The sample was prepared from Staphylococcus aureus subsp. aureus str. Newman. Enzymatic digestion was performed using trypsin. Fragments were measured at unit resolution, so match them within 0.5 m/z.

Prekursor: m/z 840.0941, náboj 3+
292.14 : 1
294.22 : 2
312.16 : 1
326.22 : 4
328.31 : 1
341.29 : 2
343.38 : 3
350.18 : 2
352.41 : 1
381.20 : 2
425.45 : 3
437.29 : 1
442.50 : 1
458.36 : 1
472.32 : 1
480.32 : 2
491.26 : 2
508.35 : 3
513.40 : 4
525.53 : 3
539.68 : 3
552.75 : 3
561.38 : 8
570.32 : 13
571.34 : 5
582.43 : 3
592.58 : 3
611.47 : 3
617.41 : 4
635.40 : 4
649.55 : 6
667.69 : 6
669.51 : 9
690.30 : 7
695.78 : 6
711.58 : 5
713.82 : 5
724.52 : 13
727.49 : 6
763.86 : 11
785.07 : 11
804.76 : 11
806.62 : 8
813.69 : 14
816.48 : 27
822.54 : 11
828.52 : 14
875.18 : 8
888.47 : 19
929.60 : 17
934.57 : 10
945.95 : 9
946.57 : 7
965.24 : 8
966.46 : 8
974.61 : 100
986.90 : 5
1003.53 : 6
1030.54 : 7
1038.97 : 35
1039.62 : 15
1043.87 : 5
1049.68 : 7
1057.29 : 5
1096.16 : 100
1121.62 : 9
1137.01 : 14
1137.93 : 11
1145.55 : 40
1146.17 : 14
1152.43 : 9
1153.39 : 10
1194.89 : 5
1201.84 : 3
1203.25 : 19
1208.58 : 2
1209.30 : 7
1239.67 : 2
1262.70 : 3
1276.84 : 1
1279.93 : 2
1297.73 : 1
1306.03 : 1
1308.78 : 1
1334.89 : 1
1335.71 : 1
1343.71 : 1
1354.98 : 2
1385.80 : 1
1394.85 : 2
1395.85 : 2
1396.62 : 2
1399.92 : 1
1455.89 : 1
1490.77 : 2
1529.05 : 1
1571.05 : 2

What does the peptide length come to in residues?
The peptide has 23 residues.

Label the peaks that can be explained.
341.29  y3
513.40  y5
570.32  y6
669.51  y7
816.48  y8
929.60  y9
888.47  y16^2+
945.95  y17^2+
974.61  y18^2+
1038.97  y19^2+
1096.16  y20^2+
1145.55  y21^2+
1203.25  y22^2+
1239.67  b11
1490.77  b13
1003.53  b18^2+
1137.01  y21-H2O^2+ or y21-NH3^2+

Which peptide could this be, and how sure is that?
LDVNEGDTFTFDK(+8)VLFVGGDSVK(+8) (prob. 99%)

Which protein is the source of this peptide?
Large ribosomal subunit protein bL21 (rplU, A6QHI9), residues 25 to 47.

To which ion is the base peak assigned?
The ion y20^2+ accounts for m/z 1096.16: the last 20 residues (NEGDTFTFDKVLFVGGDSVK), charge 2+.

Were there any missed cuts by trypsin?
No missed cleavages.